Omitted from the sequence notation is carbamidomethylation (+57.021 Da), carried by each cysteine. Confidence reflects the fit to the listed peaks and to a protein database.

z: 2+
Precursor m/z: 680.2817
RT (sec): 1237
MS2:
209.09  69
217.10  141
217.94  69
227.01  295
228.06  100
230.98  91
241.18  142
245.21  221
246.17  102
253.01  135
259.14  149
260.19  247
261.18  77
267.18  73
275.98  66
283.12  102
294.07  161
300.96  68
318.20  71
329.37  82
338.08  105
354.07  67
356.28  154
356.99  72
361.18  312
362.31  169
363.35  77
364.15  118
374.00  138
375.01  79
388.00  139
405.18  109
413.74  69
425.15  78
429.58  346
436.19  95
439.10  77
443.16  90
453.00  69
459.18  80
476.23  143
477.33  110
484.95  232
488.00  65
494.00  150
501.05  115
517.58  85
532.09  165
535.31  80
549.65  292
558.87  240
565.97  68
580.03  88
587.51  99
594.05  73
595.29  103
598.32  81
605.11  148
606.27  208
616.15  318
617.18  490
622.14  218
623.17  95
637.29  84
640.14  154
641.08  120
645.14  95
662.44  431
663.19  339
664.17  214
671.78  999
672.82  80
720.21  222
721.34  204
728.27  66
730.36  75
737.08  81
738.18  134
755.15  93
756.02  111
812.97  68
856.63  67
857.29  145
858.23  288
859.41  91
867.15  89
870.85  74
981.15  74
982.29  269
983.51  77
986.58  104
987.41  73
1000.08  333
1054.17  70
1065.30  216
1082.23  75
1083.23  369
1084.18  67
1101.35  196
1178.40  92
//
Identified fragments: 260.19 is y2+, 361.18 is y3+, 476.23 is y4+, 605.11 is y5+, 720.21 is y6+, 857.29 is y7+, 429.58 is y7++, 986.58 is y8+, 494.00 is y8++, 616.15 is y10++, 245.21 is b2+, 374.00 is b3+, 640.14 is b5+, 755.15 is b6+, 459.18 is y4-NH3+, 227.01 is b2-H2O+, 622.14 is b5-H2O+, 981.15 is b8-H2O+, 1082.23 is b9-H2O+, 217.10 is a2+, 623.17 is b5-H2O+ 13C, 987.41 is y8+ 13C
Putative peptide: EDEEHDEDTIK (prob. 99%)
Mods: none
Calculated mass: 1358.5474 Da
Matched intensity: 25%
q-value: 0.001
Taxon: Bacillus subtilis
Neutral mass: 1358.549 Da
Stretches of unproven order: I10-K11

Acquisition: Derived from Bacillus subtilis subsp. subtilis NCIB 3610 = ATCC 6051 = DSM 10. Sample conditions: strain: NCIB 3610; material: pellicle biofilm cells; time: 28 h. Protein digestion was performed with trypsin. Spectra were acquired by HCD fragmentation. Fragment masses are of low resolution, good to about 0.5 m/z.